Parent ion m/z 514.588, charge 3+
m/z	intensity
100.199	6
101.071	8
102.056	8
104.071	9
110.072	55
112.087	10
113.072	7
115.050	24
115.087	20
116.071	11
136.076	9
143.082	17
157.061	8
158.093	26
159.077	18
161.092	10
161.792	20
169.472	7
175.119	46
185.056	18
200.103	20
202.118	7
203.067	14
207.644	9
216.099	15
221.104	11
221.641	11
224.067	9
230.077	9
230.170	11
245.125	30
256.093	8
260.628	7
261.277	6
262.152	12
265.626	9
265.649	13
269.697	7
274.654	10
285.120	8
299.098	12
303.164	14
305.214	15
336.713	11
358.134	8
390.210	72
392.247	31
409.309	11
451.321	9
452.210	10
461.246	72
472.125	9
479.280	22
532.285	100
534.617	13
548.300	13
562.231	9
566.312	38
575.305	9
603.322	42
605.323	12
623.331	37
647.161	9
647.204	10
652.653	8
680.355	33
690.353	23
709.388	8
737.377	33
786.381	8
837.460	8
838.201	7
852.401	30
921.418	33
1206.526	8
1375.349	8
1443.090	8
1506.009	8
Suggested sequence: [TMTpro]-SSSGGGDSAAAGASR [99%]
Calculated mass: 1540.7402 Da | Matched intensity: 64% | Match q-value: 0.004 | Protein match: Glycine dehydrogenase (decarboxylating), mitochondrial (GLDC, P23378) | Protein positions: 37-51 | Neutral mass: 1540.742 Da | Order not fixed by the main ion series: G12-A13
Peaks accounted for:
- 532.285: y(6)
- 390.210: y(4)
- 461.246: y(5)
- 175.119: y(1)
- 603.322: y(7)
- 566.312: b(3)
- 623.331: b(4)
- 737.377: b(6)
- 921.418: b(8)-H2O
- 680.355: b(5)
- 392.247: b(1)
- 852.401: b(7)
- 245.125: y(2)-NH3
- 158.093: y(1)-NH3
- 115.050: internal-GG
- 690.353: y(8)
- 479.280: b(2)
- 200.103: internal-AAG
- 115.087: internal-AA-CO
- 185.056: internal-DS-H2O
- 159.077: internal-SA
- 143.082: internal-AA
- 216.099: internal-GAS
- 305.214: tag ion
- 203.067: internal-DS
- 548.300: b(3)-H2O
- 262.152: y(2)
- 605.323: b(4)-H2O
- 112.087: R-NH3 immonium
- 230.077: internal-GGD

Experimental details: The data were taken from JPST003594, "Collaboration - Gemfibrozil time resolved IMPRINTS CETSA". Sample: Homo sapiens. Sample details: strain: PC3; fraction: 18. Protease: trypsin. Fragmentation was carried out by HCD, with Q Exactive as the instrument.